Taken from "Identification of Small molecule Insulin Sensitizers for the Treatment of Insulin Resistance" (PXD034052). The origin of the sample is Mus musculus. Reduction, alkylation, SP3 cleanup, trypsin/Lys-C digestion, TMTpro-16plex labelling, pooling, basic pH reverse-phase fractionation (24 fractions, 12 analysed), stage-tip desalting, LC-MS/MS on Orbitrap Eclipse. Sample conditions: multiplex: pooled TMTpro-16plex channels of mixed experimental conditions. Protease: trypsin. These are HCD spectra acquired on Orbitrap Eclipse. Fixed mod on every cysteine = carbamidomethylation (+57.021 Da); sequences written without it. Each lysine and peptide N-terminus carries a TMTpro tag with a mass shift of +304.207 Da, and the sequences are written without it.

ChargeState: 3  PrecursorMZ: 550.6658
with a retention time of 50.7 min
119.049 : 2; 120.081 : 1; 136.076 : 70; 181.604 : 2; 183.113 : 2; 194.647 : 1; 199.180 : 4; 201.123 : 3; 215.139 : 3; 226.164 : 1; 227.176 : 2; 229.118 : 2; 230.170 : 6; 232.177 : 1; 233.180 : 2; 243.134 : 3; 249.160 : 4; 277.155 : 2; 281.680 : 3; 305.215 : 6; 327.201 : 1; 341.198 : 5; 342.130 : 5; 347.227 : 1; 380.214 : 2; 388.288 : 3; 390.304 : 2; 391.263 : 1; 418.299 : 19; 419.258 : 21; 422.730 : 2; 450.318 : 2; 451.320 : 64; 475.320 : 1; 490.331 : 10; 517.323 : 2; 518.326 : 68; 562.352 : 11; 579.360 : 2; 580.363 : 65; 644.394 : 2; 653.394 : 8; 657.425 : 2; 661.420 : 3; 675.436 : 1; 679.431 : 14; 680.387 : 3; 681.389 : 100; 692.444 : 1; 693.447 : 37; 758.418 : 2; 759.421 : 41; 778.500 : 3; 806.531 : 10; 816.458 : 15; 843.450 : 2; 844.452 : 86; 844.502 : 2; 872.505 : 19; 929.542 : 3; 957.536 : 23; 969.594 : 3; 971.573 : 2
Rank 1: NVYYLLEK [99%]
Elemental formula: C66[13C]14H126N12[15N]4O20
Theoretical neutral mass: 1648.9685 Da
Mass error: +4.3 ppm
Intensity explained: 79%
Backbone bonds with an ion: 7 of 7
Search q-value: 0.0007
Protein's organism: Mus musculus
Neutral mass: 1648.976 Da
Explained peaks: 136.076 [Y immonium]; 199.180 [internal LL-28]; 215.139 [internal LE-28]; 226.164 [y1(2+)]; 227.176 [internal LL]; 243.134 [internal LE]; 249.160 [internal YL-28]; 277.155 [internal YL]; 281.680 [y2-18(2+)]; 305.215 [intact tag]; 347.227 [y3(2+)]; 391.263 [a1]; 419.258 [b1]; 451.320 [y1]; 490.331 [a2]; 518.326 [b2]; 562.352 [y2-18]; 580.363 [y2]; 653.394 [a3]; 675.436 [y3-18]; 681.389 [b3]; 693.447 [y3]; 806.531 [y4]; 816.458 [a4]; 844.452 [b4]; 929.542 [a5]; 957.536 [b5]; 969.594 [y5]